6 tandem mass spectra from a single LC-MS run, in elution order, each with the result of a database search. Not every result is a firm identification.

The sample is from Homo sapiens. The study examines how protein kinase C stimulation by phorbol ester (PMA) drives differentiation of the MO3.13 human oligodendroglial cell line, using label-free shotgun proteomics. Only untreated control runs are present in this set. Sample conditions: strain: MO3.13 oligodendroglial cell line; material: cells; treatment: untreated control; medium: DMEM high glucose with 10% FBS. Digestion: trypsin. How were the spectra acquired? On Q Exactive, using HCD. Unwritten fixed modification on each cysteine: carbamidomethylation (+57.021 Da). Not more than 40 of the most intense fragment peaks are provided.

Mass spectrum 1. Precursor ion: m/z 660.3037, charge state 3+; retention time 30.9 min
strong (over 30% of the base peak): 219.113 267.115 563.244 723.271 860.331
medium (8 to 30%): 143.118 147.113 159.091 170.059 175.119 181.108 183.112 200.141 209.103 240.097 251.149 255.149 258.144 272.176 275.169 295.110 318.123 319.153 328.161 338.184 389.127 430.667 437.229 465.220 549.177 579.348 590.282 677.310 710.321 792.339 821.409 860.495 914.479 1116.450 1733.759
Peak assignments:
175.119  y_1+
563.244  y_4+
723.271  y_5+
860.331  y_6+
430.667  y_6++
1116.450  y_8+
437.229  b_3+
318.123  y_2-NH3+
272.176  a_2+
328.161  internal AQQ
465.220  internal HAQQ
159.091  W immonium
Peptide call: WLHAQQVQQHCPMCR
Confidence: 90%
Mods: only the fixed ones | Monoisotopic mass: 1977.8873 Da

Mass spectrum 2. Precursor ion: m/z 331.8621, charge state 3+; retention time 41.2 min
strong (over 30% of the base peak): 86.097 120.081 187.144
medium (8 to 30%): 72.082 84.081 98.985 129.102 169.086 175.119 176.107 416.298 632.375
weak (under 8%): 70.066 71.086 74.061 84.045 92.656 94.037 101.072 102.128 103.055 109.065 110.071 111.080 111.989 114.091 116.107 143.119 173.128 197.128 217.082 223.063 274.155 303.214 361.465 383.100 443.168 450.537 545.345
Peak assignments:
175.119  y_1+
303.214  y_2+
416.298  y_3+
545.345  y_4+
632.375  y_5+
217.082  internal SE
74.061  T immonium
84.045  E-H2O immonium
84.081  K-NH3 immonium
86.097  L/I immonium
120.081  F immonium
Peptide call: FTLSEIKR
Confidence: 98%
Mods: none | Monoisotopic mass: 992.5655 Da

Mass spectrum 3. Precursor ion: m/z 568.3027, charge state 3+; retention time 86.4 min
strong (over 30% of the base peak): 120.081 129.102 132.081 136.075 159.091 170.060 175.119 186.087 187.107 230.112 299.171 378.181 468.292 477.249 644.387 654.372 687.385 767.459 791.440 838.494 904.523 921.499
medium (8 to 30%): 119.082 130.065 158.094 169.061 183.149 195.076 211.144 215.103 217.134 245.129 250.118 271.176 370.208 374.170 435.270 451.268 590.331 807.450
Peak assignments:
378.181  y_3+
477.249  y_4+
590.331  y_5+
687.385  y_6+
129.102  y_1-H2O+
654.372  b_12-H2O++
374.170  internal PFE
120.081  F immonium
159.091  W immonium
Peptide call: WAGKPFELSPLVCAK
Confidence: 90%
Mods: only the fixed ones | Monoisotopic mass: 1701.8912 Da
Further peaks fit a co-eluting peptide: ANIALWPPVR (2+, m/z 568.83): y_1+ 175.119, b_2+ 186.087, b_3+ 299.171, b_4+ 370.208, y_4+ 468.292, y_6+ 767.459, y_7+ 838.494

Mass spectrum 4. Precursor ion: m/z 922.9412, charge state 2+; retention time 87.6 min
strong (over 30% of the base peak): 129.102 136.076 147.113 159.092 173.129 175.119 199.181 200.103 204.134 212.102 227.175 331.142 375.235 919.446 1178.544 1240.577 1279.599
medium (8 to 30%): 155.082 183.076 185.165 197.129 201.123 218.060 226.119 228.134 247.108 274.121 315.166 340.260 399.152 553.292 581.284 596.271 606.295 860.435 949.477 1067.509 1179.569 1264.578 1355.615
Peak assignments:
147.113  y_1+
204.134  y_2+
606.295  y_5+
1264.578  y_11+
218.060  b_2+
331.142  b_3+
581.284  b_5+
129.102  y_1-H2O+
315.166  y_3-H2O+
553.292  a_5+
Peptide call: CGILHPGEDFLCLEGK
Confidence: 70%
Next best: CGIIHPGEDFLCLEGK (20%)

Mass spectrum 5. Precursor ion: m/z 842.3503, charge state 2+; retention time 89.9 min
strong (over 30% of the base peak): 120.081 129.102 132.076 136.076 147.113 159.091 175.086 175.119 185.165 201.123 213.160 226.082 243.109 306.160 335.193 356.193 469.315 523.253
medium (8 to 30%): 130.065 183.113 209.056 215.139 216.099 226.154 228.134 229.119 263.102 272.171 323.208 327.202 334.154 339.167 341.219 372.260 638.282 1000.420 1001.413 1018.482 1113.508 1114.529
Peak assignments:
175.119  y_1+
306.160  y_2+
263.102  b_2+
638.282  y_4-NH3+
120.081  F immonium
136.076  Y immonium
159.091  W immonium
Peptide call: FDYSQCDIWYMR
Confidence: 90%
Mods: only the fixed ones | Monoisotopic mass: 1682.6857 Da

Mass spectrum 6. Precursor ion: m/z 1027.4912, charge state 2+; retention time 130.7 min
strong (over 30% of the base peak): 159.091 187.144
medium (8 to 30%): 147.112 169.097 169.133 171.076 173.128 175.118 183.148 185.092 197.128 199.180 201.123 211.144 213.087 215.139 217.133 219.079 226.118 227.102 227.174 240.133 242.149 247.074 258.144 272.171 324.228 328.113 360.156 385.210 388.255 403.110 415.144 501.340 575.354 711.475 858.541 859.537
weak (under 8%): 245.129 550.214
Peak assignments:
147.112  y_1+
388.255  y_3+
501.340  y_4+
711.475  y_6+
858.541  y_7+
247.074  b_2+
258.144  y_2-NH3+
415.144  b_3-H2O+
219.079  a_2+
324.228  internal PLL
328.113  internal PDD
159.091  W immonium
859.537  y_7+ isotope
Peptide call: DMWPDDSYWFPLLLQK
Confidence: 90%
Mods: none | Monoisotopic mass: 2052.9655 Da